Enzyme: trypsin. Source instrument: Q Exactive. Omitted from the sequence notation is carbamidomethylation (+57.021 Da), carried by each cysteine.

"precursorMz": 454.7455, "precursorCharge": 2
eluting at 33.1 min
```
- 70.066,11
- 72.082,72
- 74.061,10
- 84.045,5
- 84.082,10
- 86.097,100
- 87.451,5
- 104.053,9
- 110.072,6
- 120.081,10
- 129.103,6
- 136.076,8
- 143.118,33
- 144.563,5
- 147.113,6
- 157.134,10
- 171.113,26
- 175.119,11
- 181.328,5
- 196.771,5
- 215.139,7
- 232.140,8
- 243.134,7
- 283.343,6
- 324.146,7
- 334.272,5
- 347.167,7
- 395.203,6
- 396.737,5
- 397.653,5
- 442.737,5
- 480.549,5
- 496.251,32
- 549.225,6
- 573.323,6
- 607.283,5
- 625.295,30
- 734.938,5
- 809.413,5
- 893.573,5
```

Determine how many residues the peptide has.
8 amino acid residues.

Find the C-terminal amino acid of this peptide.
Arginine [R].

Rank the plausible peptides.
VAIETGYR
Probability correct: 0.99

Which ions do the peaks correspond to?
mz,ion
175.119,y1 +R
395.203,y3 +GY
496.251,y4 +T
625.295,y5 +E
809.413,y7 +AI
171.113,b2 +VA
607.283,y5-H2O
143.118,a2
215.139,int. IE-CO
243.134,int. IE
72.082,immonium V
74.061,immonium T
84.045,immonium E-H2O
86.097,immonium L/I
136.076,immonium Y